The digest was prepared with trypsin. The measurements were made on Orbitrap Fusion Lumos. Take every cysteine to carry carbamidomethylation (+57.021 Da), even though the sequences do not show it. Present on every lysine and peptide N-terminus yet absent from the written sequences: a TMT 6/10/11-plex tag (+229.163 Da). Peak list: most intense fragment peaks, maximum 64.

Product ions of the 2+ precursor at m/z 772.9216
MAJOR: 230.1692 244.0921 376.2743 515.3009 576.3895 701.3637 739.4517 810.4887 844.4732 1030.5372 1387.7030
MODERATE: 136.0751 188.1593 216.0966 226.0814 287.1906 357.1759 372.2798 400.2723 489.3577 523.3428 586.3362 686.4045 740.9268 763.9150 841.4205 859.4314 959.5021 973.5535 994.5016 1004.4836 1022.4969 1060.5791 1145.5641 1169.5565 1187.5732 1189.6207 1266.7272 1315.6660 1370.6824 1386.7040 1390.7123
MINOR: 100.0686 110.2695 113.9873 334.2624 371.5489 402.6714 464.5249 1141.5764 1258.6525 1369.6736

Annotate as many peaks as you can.
m/z 376.2743: y1 +K
m/z 523.3428: y2 +F
m/z 686.4045: y3 +Y
m/z 844.4732: y5 +AS
m/z 959.5021: y6 +D
m/z 1030.5372: y7 +A
m/z 1145.5641: y8 +D
m/z 1258.6525: y9 +L
m/z 287.1906: b1 +G
m/z 400.2723: b2 +L
m/z 515.3009: b3 +D
m/z 586.3362: b4 +A
m/z 701.3637: b5 +D
m/z 859.4314: b7 +AS
m/z 1022.4969: b8 +Y
m/z 1169.5565: b9 +F
m/z 841.4205: b7-H2O
m/z 1004.4836: b8-H2O
m/z 372.2798: a2
m/z 994.5016: a8
m/z 763.9150: precursor-H2O²⁺
m/z 136.0751: immonium Y
m/z 230.1692: whole tag

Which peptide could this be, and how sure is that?
GLDADASYFK
Estimated probability: 99%

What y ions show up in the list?
y1, y2, y3, y5, y6, y7, y8 and y9.

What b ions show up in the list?
b1, b2, b3, b4, b5, b7, b8 and b9.

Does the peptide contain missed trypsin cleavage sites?
No site was missed.